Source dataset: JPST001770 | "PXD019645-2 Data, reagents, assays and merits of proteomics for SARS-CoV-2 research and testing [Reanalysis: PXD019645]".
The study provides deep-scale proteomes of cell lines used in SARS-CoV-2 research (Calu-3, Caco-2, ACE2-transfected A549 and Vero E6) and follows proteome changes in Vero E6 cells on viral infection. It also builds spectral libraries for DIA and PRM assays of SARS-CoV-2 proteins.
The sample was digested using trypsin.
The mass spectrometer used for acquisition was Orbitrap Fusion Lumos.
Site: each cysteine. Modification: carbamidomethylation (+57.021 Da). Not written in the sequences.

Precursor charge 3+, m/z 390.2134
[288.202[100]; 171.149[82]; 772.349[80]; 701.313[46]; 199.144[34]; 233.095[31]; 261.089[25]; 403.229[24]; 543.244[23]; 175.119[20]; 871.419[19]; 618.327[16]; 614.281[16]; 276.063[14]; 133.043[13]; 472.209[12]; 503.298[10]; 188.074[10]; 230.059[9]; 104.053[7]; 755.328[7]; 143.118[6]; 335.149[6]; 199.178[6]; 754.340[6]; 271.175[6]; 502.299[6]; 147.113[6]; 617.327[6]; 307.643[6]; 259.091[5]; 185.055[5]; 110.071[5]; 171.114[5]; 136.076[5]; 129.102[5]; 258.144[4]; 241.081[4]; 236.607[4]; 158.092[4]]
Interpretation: VVVVASAAHCR (0.99)
Modifications: only the fixed ones
Elemental formula: C49H85N17O14S
Monoisotopic mass: 1167.6183 Da
Cleavages seen: 9 of 10
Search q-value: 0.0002
Precursor neutral mass: 1167.618 Da
Matched peaks: 110.07 immonium H | 133.04 immonium C(cam) | 143.12 internal-VA-CO | 158.09 y1-NH3 | 171.11 internal-VA | 171.15 a2 | 175.12 y1 | 199.14 b2 | 236.61 y3++ | 258.14 internal-VAS | 307.64 y5++ | 335.15 y2 | 472.21 y3 | 543.24 y4 | 614.28 y5 | 701.31 y6 | 754.34 y7-H2O | 755.33 y7-NH3 | 772.35 y7 | 871.42 y8